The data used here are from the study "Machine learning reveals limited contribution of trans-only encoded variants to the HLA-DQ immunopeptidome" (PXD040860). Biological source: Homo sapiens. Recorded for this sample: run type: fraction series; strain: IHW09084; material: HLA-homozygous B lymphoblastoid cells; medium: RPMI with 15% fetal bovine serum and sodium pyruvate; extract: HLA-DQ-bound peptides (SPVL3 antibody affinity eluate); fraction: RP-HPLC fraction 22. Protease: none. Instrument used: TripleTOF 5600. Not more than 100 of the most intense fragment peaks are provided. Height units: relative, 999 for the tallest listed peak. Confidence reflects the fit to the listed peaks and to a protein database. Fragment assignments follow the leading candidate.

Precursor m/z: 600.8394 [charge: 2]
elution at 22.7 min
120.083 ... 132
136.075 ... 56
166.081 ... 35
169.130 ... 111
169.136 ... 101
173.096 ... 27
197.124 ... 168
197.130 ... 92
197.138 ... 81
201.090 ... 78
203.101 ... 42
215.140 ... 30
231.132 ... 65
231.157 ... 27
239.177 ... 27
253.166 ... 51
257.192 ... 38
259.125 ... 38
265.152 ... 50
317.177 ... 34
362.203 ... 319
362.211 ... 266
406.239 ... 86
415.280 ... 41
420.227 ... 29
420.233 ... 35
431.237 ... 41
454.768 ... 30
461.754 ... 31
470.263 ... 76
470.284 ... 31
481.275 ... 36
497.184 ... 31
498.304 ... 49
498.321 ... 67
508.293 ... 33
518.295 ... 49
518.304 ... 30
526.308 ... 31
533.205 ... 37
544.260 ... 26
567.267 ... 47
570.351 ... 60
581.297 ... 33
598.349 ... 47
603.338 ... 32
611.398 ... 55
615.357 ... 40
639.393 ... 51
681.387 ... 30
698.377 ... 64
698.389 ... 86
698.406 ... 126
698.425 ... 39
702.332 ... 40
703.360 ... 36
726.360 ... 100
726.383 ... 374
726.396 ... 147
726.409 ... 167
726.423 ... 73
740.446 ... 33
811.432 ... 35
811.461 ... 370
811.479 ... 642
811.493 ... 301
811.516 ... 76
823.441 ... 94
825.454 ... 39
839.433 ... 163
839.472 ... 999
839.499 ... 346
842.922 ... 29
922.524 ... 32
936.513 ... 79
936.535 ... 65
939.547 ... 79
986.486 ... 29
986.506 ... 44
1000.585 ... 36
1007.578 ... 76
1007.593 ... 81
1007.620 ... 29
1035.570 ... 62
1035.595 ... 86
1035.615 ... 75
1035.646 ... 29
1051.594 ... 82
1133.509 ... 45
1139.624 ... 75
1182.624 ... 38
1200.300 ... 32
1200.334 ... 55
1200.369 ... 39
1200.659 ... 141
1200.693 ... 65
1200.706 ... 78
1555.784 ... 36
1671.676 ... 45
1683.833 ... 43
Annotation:
265.152  y2
362.211  y3
603.338  y5
1000.585  y8
201.090  b2
470.263  b4
726.383  b6
839.472  b7
420.233  b7²⁺
936.535  b8
1035.595  b9
518.304  b9²⁺
581.297  b5-NH3
698.389  a6
811.479  a7
1007.593  a9
526.308  int. IRQQ
120.083  imm F
Leading candidate: AEIRQQIPVF
Match probability: 0.99
Monoisotopic mass: 1199.6663 Da
Mass error: -1.7 ppm
Intensity explained: 35%
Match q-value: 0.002
Source protein: Omega-amidase NIT2 (NIT2, Q9NQR4)
Observed mass: 1199.664 Da